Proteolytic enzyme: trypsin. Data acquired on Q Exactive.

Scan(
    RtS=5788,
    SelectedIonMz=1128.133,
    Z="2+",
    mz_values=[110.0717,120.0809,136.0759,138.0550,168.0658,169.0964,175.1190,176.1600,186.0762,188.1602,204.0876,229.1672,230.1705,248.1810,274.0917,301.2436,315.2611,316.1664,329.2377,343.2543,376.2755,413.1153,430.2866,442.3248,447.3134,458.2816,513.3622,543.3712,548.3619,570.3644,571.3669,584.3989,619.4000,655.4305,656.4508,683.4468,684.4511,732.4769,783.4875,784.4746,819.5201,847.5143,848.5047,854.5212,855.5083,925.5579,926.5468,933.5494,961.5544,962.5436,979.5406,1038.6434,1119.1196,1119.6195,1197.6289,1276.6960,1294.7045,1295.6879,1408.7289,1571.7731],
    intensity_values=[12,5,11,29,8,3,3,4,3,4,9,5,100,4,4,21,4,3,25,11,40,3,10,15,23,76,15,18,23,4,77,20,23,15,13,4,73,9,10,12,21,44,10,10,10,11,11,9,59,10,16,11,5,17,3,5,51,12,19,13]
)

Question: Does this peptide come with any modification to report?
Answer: Yes, namely a TMT 6/10/11-plex tag on the N-terminus, carbamidomethylation on C10 and a TMT 6/10/11-plex tag on K16.

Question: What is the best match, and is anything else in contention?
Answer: {"(+229.16)-VELLYNPAFC(+57.02)SLATAK(+229.16)": 0.99}

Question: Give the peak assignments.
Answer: 376.28 (y(1)), 447.31 (y(2)), 548.36 (y(3)), 619.40 (y(4)), 732.48 (y(5)), 819.52 (y(6)), 979.54 (y(7)), 1294.70 (y(10)), 1408.73 (y(11)), 329.24 (b(1)), 458.28 (b(2)), 571.37 (b(3)), 684.45 (b(4)), 847.51 (b(5)), 961.55 (b(6)), 301.24 (a(1)), 430.29 (a(2)), 543.37 (a(3)), 656.45 (a(4)), 1119.12 (prec-18^2), 1119.62 (prec-17^2), 169.10 (int(PA)), 316.17 (int(PAF)), 120.08 (imm. F), 136.08 (imm. Y), 230.17 (tag ion)

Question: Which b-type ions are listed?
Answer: b1, b2, b3, b4, b5 and b6.

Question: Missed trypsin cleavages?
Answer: There are none.

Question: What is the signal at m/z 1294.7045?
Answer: You are looking at y(10) at m/z 1294.7045, which corresponds to the last 10 residues (PAFCSLATAK), charge 1+.